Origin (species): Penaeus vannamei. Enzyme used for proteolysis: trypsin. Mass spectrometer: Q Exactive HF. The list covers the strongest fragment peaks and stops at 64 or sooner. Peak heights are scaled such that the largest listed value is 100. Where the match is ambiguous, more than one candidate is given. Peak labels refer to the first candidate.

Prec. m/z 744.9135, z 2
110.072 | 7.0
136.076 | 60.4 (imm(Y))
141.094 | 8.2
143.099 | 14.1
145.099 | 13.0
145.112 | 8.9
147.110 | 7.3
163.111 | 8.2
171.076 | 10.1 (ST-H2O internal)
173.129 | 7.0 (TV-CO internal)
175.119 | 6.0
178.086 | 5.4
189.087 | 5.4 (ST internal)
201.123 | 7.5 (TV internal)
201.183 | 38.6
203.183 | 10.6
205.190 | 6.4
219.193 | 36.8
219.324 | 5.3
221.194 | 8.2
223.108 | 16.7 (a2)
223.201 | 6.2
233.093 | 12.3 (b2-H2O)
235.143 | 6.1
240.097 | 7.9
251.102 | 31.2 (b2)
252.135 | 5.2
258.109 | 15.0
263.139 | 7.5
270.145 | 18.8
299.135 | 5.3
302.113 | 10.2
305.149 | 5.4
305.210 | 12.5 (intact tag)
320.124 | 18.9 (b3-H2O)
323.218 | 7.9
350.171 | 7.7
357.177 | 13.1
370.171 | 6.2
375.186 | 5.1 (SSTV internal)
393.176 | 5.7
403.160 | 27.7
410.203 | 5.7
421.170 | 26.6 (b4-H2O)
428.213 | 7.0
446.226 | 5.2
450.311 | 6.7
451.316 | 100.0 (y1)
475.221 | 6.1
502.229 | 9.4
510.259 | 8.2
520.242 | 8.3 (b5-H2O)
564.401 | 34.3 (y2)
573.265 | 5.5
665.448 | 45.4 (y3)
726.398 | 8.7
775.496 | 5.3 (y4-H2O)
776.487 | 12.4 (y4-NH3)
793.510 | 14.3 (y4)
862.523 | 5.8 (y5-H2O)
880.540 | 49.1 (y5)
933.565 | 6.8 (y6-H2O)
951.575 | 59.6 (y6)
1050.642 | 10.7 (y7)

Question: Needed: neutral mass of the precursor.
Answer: 1487.812 Da, i.e. (m/z − 1.00728) × 2.

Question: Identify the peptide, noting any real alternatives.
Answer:
1) YSSTVASQTIK[iTRAQ8plex] [99%]